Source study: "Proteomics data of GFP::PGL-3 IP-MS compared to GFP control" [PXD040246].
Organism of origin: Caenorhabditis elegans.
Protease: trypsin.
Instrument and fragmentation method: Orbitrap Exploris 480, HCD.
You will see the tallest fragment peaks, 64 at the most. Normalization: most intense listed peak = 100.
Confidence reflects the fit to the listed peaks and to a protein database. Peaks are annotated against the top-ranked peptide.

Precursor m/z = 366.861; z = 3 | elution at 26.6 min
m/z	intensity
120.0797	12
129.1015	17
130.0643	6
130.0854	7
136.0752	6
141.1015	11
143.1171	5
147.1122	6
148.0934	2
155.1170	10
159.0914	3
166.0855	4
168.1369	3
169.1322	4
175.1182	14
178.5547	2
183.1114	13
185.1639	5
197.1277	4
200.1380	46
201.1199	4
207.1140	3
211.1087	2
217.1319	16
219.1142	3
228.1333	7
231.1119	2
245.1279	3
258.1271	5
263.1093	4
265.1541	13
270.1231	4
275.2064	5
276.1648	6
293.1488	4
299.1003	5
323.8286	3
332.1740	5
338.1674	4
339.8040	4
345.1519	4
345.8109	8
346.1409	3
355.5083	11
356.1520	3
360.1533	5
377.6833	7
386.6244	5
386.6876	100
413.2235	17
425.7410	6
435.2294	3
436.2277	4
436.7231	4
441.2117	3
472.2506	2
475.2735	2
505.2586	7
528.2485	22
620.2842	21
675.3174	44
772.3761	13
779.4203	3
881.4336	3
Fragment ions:
| m/z | ion |
|---|---|
| 175.12 | y1 |
| 276.16 | y2 |
| 413.22 | y3 |
| 207.11 | y3(2+) |
| 528.25 | y4 |
| 675.32 | y5 |
| 338.17 | y5(2+) |
| 772.38 | y6 |
| 386.69 | y6(2+) |
| 258.13 | y6(3+) |
| 436.23 | y7(2+) |
| 228.13 | b2 |
| 377.68 | y6-H2O(2+) |
| 211.11 | b2-NH3 |
| 200.14 | a2 |
| 169.13 | int(VP-CO) |
| 197.13 | int(VP) |
| 217.13 | int(PF-CO) |
| 245.13 | int(PF) |
| 360.15 | int(PFD) |
| 120.08 | imm F |
Possible identities:
1. NIVPFDHTR (confidence 0.99)
Mods: none; Molecular formula: C49H75N15O14; Monoisotopic mass: 1097.5618 Da; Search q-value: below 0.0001; Protein match: Tyrosine-protein phosphatase non-receptor type ptp-2 (ptp-2, G5EC24); Protein positions: 300-308; Measured neutral mass: 1097.561 Da; Order taken from the database: N1-I2